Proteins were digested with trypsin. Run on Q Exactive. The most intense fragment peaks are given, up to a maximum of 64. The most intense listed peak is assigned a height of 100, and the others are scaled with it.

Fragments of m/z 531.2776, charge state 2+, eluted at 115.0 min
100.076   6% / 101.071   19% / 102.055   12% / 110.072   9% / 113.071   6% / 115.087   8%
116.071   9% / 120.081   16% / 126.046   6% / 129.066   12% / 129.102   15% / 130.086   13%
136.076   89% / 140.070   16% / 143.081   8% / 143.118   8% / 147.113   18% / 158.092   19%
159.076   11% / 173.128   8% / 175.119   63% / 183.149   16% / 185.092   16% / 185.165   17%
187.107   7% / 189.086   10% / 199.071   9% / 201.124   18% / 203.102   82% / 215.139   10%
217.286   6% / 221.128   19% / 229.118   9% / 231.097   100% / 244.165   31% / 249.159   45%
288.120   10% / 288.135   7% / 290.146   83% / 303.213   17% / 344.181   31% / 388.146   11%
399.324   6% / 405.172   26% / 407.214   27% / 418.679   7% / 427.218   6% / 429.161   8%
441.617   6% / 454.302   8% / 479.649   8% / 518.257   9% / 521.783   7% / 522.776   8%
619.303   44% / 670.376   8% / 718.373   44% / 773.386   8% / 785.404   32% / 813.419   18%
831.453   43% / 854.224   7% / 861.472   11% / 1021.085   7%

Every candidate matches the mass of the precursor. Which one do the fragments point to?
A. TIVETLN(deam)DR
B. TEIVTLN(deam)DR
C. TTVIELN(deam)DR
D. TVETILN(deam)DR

B - TEIVTLN(deam)DR. Matched b and y fragment ions: 6 for A, 9 for B, 5 for C and 5 for D.

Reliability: near certain
Ions assigned: 102.055 -> immonium E; 158.092 -> y1-NH3; 173.128 -> int(VT-CO); 175.119 -> y1; 201.124 -> int(VT); 203.102 -> a2; 215.139 -> int(TL); 229.118 -> int(LN(deam)); 231.097 -> b2; 290.146 -> y2; 344.181 -> b3; 388.146 -> y3-NH3; 405.172 -> y3; 518.257 -> y4; 619.303 -> y5; 718.373 -> y6; 831.453 -> y7